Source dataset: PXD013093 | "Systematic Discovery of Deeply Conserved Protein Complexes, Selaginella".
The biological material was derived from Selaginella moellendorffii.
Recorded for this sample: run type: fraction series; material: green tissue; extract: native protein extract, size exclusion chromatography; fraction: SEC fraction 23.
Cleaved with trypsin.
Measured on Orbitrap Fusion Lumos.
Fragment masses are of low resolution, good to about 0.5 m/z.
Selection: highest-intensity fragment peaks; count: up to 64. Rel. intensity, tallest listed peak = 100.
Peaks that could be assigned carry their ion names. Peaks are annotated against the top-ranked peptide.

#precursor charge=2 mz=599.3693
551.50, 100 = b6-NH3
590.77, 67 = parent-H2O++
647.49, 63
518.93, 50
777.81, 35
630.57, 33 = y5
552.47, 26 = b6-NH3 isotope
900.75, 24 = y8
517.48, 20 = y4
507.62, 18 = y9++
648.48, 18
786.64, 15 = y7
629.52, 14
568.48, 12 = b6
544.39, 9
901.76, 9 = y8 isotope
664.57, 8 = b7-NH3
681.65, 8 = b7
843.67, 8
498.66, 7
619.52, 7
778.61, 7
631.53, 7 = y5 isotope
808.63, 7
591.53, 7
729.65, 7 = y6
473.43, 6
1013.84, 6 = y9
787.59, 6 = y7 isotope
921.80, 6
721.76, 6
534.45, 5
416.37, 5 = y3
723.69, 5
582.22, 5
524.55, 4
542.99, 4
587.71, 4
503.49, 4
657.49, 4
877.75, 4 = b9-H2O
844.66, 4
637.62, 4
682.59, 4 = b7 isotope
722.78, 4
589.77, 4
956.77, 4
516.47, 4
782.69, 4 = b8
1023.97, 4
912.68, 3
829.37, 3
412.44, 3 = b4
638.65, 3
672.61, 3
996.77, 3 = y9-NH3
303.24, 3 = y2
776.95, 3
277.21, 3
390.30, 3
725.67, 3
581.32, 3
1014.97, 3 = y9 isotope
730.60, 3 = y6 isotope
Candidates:
  ALINGVLTIQR (near certain)
PTMs: none
Calculated mass: 1196.7241 Da
Share of listed intensity explained: 54%
Backbone bonds with an ion: 8 of 10
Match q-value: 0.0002